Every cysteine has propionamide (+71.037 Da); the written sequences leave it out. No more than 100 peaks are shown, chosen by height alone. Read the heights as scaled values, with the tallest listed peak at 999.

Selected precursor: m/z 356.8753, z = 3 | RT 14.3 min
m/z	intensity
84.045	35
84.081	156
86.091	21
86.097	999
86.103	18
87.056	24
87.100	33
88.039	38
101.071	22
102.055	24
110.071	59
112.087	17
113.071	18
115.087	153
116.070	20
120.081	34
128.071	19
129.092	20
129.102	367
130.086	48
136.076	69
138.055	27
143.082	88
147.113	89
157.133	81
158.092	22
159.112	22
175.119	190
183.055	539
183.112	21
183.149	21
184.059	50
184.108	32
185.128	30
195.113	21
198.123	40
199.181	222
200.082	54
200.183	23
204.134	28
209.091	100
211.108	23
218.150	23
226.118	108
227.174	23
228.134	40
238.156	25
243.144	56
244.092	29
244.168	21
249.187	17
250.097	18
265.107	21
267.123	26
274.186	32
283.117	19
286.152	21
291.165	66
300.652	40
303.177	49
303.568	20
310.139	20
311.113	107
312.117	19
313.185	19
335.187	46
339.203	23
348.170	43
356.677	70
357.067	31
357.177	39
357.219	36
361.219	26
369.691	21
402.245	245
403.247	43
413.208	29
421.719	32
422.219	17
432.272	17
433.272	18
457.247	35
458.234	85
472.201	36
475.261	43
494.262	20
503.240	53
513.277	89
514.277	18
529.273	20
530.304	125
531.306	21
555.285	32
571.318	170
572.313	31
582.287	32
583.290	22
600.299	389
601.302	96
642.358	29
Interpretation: LINKPPDSGK
Confidence in the match: high
Precursor error: +6.1 ppm | Intensity explained: 42% | Bonds covered: 6 of 9 | Source protein: Phytanoyl-CoA dioxygenase, peroxisomal (PHYH, O18778) | Protein positions: 158-167 | Protein's organism: Bos taurus | Residues whose order the peaks leave open: N3-K4, P6-D7
Peak identities: 86.10 Imm-L/I, 600.30 y6, 129.10 y1-H2O, 199.18 a2, 84.08 Imm-K-NH3, 601.30 y6 isotope, 147.11 y1, 291.17 y3, 503.24 y5, 130.09 y1-NH3, 300.65 y6²⁺, 88.04 Imm-D, 87.10 Imm-L/I isotope, 421.72 y8²⁺, 582.29 y6-H2O, 413.21 y8-NH3²⁺, 204.13 y2, 87.06 Imm-N, 227.17 b2, 200.18 a2 isotope, 583.29 y6-H2O isotope, 310.14 int(PPD), 422.22 y8²⁺ isotope

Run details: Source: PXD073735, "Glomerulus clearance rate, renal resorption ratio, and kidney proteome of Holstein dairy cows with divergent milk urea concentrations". Source organism: Bos taurus. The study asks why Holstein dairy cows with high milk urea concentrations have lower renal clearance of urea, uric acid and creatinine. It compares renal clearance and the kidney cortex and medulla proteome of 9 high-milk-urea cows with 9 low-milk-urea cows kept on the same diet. Recorded for this sample: strain: German Holstein; material: kidney cortex and medulla; medium: total mixed ration, 15% crude protein. Digest: trypsin. The spectra were recorded on Q Exactive HF.